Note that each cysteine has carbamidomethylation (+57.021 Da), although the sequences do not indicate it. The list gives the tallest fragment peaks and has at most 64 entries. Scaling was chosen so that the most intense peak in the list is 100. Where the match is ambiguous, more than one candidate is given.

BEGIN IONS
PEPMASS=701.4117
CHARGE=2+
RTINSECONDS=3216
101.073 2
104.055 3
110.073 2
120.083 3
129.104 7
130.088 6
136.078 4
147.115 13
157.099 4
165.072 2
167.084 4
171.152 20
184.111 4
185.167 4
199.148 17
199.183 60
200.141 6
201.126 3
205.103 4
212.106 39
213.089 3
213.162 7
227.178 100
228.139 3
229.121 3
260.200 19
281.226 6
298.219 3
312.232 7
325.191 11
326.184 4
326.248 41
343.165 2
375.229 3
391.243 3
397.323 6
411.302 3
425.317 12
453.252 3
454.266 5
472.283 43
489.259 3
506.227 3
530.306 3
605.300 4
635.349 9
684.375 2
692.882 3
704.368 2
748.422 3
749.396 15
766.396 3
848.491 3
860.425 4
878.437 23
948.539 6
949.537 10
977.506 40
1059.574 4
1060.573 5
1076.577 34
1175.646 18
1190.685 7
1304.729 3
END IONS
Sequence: LLVVVENYPDLK - confident
PTMs: none; Chemical formula: C66H108N14O19; Theoretical neutral mass: 1400.7915 Da; Matched intensity: 76%; Cleavages seen: 10 of 11; Stretches of unproven order: none
Labelled peaks: b2 = 227.178, a2 = 199.183, y4 = 472.283, b3 = 326.248, y8 = 977.506, y9 = 1076.577, y7 = 878.437, int(VV-CO) = 171.152, y2 = 260.200, y10 = 1175.646, int(VV) = 199.148, y6 = 749.396, y1 = 147.115, b4 = 425.317, y5 = 635.349, y1-H2O = 129.104, int(LVV) = 312.232, int(LV) = 213.162, y1-NH3 = 130.088, a4 = 397.323, imm. Y = 136.078, int(LV-CO) = 185.167, y7-H2O = 860.425, int(LVVV) = 411.302, int(PD) = 213.089, int(VVV) = 298.219, y3 = 375.229, y8^2 = 489.259, int(VE) = 229.121, int(VE-CO) = 201.126, int(VEN) = 343.165

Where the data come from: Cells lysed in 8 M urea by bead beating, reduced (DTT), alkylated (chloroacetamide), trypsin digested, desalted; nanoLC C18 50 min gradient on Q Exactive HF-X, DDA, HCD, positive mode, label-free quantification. Recorded for this sample: material: bacterial cells; medium: meat simulation medium; time: exponential growth phase. The proteins underwent trypsin digestion. Spectra were recorded on Q Exactive HF-X using HCD fragmentation.